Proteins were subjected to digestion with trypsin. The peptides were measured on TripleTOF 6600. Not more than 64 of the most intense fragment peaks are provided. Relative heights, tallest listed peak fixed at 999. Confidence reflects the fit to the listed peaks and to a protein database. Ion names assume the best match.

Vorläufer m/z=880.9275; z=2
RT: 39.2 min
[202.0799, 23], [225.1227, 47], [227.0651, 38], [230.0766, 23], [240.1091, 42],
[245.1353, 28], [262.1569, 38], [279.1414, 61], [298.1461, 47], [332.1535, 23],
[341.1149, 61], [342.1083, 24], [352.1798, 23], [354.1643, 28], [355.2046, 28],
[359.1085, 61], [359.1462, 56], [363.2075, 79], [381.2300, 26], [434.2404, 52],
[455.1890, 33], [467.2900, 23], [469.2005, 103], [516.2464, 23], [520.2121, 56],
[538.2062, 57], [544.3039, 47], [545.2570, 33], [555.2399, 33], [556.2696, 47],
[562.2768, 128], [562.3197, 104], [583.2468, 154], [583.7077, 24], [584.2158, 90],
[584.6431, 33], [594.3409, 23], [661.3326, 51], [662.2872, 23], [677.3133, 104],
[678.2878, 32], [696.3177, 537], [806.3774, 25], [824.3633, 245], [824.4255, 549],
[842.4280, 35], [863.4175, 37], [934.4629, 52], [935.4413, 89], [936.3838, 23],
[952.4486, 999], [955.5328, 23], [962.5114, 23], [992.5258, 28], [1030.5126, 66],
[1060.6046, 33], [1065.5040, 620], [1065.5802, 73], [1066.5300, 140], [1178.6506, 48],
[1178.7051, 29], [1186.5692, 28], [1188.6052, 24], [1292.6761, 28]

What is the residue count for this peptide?
Its length is 15 residues.

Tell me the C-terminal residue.
Arginine, written R.

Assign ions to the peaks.
202.0799 = internal DN-CO | 225.1227 = b2 | 230.0766 = internal DN | 262.1569 = y2 | 354.1643 = b3 | 363.2075 = y3 | 434.2404 = y4 | 469.2005 = b4 | 544.3039 = y5-H2O | 545.2570 = y5-NH3 | 555.2399 = a5 | 562.2768 = y5 | 583.2468 = b5 | 677.3133 = y6 | 678.2878 = b6-H2O | 696.3177 = b6 | 806.3774 = y7-H2O | 824.3633 = y7 | 934.4629 = y8-H2O | 935.4413 = y8-NH3 | 952.4486 = y8 | 1065.5040 = y9 | 1066.5300 = b9-H2O | 1178.6506 = y10 | 1292.6761 = y11

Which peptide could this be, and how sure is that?
(-17.03)-QIEDNLLQFDQATSR
How sure: confident

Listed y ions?
y2, y3, y4, y5, y6, y7, y8, y9, y10 and y11.

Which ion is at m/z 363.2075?
m/z 363.2075 is due to y3, that is, the last 3 residues (TSR), charge 1+.

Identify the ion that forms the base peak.
Peak m/z 952.4486 -> y8: the last 8 residues (QFDQATSR), charge 1+.